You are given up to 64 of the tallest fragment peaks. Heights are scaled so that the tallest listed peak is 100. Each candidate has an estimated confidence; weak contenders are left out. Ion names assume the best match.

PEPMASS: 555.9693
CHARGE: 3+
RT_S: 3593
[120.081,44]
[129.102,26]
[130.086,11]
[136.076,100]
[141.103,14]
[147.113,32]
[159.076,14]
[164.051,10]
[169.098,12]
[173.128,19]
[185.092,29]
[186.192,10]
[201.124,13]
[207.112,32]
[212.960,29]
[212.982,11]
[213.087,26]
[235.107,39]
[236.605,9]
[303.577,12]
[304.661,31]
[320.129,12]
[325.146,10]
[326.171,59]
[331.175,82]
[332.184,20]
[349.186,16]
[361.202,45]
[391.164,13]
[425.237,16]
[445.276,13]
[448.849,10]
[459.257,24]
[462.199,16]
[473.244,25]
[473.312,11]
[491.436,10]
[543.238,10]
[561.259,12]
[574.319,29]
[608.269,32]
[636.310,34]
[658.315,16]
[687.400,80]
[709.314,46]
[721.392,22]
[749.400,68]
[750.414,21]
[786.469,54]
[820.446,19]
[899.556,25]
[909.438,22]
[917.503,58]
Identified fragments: 120.08 is imm F, 129.10 is y1-H2O, 130.09 is y1-NH3, 136.08 is imm Y, 147.11 is y1, 185.09 is b2-H2O, 391.16 is internal FEN, 459.26 is y8 2+, 462.20 is internal AFEN, 473.24 is b4, 473.31 is y4, 636.31 is b5, 658.32 is internal PAFENV, 749.40 is b6, 820.45 is y7, 917.50 is y8
Best match: TTNRYLPAFENVLK
Conf.: probable
Modifications: none
Monoisotopic mass: 1664.8886 Da
Error: -1.5 ppm
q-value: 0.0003
Protein: Glutathione S-transferase A1 (GSTA1, Q28035)
Protein positions: 128-141
Precursor neutral mass: 1664.886 Da
Residues the ladder does not order: T1-R4, A8-E10, N11-L13
Another precursor seems to contribute: DPLVIELGQK, charge 2, m/z 556.32; its peaks: 213.09 is b2, 326.17 is b3, 425.24 is b4, 445.28 is y4, 574.32 is y5, 687.40 is y6, 786.47 is y7, 899.56 is y8

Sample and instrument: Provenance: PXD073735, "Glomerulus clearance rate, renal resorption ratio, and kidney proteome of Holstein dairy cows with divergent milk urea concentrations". organism=Bos taurus. Sample conditions: strain: German Holstein; material: kidney cortex and medulla; medium: total mixed ration, 15% crude protein. The proteins were cleaved with trypsin. Which instrument? Q Exactive HF.